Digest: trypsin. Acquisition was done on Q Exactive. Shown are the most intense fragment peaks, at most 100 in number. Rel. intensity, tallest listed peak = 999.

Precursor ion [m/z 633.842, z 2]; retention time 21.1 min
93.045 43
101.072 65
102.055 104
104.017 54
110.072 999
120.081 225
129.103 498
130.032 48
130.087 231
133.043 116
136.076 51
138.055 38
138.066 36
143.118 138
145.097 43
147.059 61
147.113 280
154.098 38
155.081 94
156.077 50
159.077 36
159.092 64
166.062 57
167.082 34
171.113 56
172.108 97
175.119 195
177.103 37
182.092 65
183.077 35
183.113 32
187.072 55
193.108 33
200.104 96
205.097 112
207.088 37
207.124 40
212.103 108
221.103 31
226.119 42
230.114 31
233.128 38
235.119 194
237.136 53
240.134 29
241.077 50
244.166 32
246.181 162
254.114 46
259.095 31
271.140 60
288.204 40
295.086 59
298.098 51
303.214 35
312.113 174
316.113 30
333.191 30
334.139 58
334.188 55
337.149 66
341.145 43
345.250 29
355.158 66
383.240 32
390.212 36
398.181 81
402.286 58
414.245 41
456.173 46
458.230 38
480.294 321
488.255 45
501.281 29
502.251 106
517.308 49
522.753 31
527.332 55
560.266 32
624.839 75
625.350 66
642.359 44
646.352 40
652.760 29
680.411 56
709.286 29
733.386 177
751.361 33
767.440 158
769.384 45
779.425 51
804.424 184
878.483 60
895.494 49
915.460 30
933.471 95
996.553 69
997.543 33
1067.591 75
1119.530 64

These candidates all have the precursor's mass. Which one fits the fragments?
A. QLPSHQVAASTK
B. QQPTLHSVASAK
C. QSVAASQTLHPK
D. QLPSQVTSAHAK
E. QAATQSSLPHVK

Option E. Totals of matched b and y ions: 1 for A, 1 for B, 2 for C, 1 for D and 11 for E.

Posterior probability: 99%
What each peak is: {"y1": 147.113, "y2": 246.181, "y3": 383.240, "y4": 480.294, "y6": 680.411, "y7": 767.440, "y8": 895.494, "y9": 996.553, "y10": 1067.591, "b2": 200.104, "b3": 271.140, "y1-H2O": 129.103, "y1-NH3": 130.087, "y8-NH3": 878.483, "b2-H2O": 182.092, "b2-NH3": 183.077, "b3-NH3": 254.114, "b4-NH3": 355.158, "b8-H2O": 769.384, "b10-H2O²⁺": 502.251, "a1": 101.072, "a2": 172.108, "prec-H2O²⁺": 624.839, "int. PHV": 334.188, "immonium H": 110.072}